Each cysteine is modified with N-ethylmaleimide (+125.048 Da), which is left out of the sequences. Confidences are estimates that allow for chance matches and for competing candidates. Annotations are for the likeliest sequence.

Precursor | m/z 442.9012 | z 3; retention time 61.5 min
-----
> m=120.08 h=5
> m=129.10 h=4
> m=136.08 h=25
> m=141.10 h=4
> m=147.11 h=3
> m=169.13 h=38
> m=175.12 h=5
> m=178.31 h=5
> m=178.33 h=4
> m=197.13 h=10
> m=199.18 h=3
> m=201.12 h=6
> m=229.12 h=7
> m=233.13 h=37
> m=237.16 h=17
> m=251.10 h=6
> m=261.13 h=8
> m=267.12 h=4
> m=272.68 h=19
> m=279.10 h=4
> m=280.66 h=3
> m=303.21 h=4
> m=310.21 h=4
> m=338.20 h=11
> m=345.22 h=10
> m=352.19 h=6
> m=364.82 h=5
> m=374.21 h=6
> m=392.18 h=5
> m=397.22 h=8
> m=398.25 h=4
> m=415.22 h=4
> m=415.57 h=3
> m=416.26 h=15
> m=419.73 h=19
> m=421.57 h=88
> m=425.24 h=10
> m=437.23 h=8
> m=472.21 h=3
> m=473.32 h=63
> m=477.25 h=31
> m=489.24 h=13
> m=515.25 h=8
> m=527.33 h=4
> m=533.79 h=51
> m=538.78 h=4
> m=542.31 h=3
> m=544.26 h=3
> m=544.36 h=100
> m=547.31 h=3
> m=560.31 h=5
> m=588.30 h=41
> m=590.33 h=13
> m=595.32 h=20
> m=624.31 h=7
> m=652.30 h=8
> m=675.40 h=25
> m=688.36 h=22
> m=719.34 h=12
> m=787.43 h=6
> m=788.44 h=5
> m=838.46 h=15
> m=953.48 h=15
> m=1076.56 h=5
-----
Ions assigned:
129.10,y1-18
136.08,Y immonium
147.11,y1
197.13,b2-64
201.12,int. LD-28
229.12,int. LD
233.13,a2
237.16,y4(2+)
251.10,int. DY-28
261.13,b2
272.68,y5(2+)
279.10,int. DY
303.21,y2
310.21,b3-64
338.20,y6(2+)
374.21,b3
392.18,int. LDY
398.25,int. AGLR
419.73,y7(2+)
421.57,precursor-64(3+)
425.24,b4-64
437.23,precursor-17(3+)
473.32,y4
477.25,y8(2+)
489.24,b4
527.33,y5-17
533.79,y9(2+)
544.36,y5
588.30,b5-64
590.33,y10(2+)
624.31,a5
652.30,b5
675.40,y6
719.34,b6-64
838.46,y7
953.48,y8
Likeliest peptide: M[+15.9949]LLDYMAGLRK
P(correct): 0.99
Other possibilities: none found
Modifications: oxidation on M1 | Elemental formula: C58H99N15O16S2 | Bonds covered: 9 of 10 | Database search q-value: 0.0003

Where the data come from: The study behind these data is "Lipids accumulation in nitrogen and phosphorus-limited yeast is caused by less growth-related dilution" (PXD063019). Organisms in this study: Yarrowia lipolytica and Rhodotorula toruloides. Conditions of this sample: strain: IFO0880; material: cells; method: label-free data-dependent acquisition, Orbitrap Fusion Lumos. Proteolysis: trypsin. Fragmentation was done with HCD.